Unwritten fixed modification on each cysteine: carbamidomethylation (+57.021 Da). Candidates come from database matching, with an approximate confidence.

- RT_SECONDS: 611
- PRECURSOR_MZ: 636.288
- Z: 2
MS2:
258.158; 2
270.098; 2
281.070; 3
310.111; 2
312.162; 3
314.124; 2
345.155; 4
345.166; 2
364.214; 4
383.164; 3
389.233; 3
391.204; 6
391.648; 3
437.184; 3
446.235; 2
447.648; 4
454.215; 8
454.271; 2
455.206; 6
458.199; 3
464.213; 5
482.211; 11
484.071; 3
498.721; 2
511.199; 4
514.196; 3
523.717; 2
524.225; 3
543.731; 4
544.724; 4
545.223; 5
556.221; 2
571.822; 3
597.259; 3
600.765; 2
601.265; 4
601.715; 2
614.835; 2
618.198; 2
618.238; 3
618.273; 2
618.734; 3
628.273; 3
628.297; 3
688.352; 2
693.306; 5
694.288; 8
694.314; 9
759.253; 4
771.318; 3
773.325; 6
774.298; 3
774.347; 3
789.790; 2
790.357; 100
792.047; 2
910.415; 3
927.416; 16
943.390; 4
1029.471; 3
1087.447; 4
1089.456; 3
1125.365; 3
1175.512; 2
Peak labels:
| m/z | ion |
|---|---|
| 790.357 | y7 |
| 927.416 | y8 |
| 482.211 | b4 |
| 454.215 | a4 |
| 773.325 | y7-NH3 |
| 693.306 | y6 |
| 464.213 | y8²⁺ |
| 943.390 | b8 |
| 345.155 | b3 |
| 1087.447 | y9 |
| 312.162 | y3-NH3 |
| 618.273 | b6-H2O |
| 600.765 | y10²⁺ |
Putative peptide: AICHPGFCPGR [0.99]
Molecular formula: C54H82N18O14S2; Bonds covered: 6 of 10; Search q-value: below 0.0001; Measured neutral mass: 1270.561 Da; Cleavage: one end was not made by the enzyme; Order not fixed by the main ion series: G6-C8, P9-R11

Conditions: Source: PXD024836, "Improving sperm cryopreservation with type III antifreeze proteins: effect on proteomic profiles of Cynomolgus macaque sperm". Sample conditions: organism: Macaca fascicularis; material: sperm. Digest: trypsin. Acquisition instrument: timsTOF Pro.